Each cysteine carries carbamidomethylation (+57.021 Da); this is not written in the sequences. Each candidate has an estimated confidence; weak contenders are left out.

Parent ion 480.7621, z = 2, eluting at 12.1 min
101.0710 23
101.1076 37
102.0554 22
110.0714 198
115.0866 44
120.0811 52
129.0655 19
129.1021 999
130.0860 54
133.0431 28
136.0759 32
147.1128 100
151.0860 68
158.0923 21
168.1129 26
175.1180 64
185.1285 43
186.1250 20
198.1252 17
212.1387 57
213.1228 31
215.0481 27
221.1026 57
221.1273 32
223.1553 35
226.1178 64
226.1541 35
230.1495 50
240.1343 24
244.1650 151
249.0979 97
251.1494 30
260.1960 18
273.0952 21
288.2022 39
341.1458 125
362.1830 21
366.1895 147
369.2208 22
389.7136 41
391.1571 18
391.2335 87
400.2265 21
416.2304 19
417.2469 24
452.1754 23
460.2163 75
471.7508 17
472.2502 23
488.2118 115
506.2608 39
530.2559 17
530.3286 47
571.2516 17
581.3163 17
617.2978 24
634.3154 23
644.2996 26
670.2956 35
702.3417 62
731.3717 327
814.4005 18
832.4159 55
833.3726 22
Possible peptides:
  KTPQDFPK [99%]
Mods: none; Chemical formula: C44H69N11O13; Share of listed intensity explained: 63%; Bonds covered: 7 of 7; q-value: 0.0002; Protein match: Plasminogen (plg, A0A1S3S8H0); Residues the ladder does not order: none
Ions assigned: 147.1128 is y1+; 244.1650 is y2+; 391.2335 is y3+; 506.2608 is y4+; 634.3154 is y5+; 731.3717 is y6+; 366.1895 is y6++; 832.4159 is y7+; 230.1495 is b2+; 814.4005 is b7+; 129.1021 is y1-H2O+; 130.0860 is y1-NH3+; 226.1541 is y2-H2O+; 617.2978 is y5-NH3+; 212.1387 is b2-H2O+; 213.1228 is b2-NH3+; 101.1076 is a1+; 471.7508 is p-H2O++; 472.2502 is p-NH3++; 341.1458 is internal PQD; 488.2118 is internal PQDF; 101.0710 is imm(Q); 120.0811 is imm(F)

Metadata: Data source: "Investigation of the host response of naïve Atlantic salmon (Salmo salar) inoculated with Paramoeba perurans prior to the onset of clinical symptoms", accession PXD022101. Derived from Salmo salar. Recorded for this sample: material: blood serum. Proteolytic enzyme: trypsin. Peptides were fragmented with HCD and the spectra were recorded on Q Exactive.